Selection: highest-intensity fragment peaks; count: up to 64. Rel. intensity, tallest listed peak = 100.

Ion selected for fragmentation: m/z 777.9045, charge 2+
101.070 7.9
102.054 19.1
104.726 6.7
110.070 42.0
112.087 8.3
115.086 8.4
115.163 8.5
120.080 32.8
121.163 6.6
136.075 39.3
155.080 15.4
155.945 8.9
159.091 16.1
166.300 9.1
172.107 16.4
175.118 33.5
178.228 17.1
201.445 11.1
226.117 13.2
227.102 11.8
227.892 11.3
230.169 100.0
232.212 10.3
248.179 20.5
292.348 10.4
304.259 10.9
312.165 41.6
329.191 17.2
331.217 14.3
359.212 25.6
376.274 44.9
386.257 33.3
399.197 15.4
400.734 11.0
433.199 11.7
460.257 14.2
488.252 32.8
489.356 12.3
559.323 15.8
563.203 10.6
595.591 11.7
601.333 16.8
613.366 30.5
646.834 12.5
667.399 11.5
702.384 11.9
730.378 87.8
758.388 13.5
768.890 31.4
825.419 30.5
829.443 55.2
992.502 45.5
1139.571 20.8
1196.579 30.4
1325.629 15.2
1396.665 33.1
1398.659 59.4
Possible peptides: {"(+229.16)-EELEVYFSPGR": "99%"}
Modified residues: a TMT 6/10/11-plex tag on the N-terminus | Chemical formula: C68[13C]4H108N15[15N]O22 | Cleavages seen: 9 of 10 | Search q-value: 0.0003 | Protein's organism: Felis catus | Order not shown by the fragments: P9-G10
Identified fragments: 175.118 is y1, 329.191 is y3, 825.419 is y7, 1196.579 is y10, 359.212 is b1, 488.252 is b2, 601.333 is b3, 730.378 is b4, 829.443 is b5, 992.502 is b6, 1139.571 is b7, 312.165 is y3-NH3, 399.197 is y4-NH3, 331.217 is a1, 460.257 is a2, 702.384 is a4, 768.890 is parent-H2O^2, 155.080 is int. PG, 102.054 is E immonium, 112.087 is R-NH3 immonium, 120.080 is F immonium, 136.075 is Y immonium, 230.169 is cleaved tag

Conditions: In terms of species, the sample is from Felis catus. The sample: material: kidney cortex. Protease for the digest: trypsin. Spectra were acquired on Orbitrap Fusion Lumos.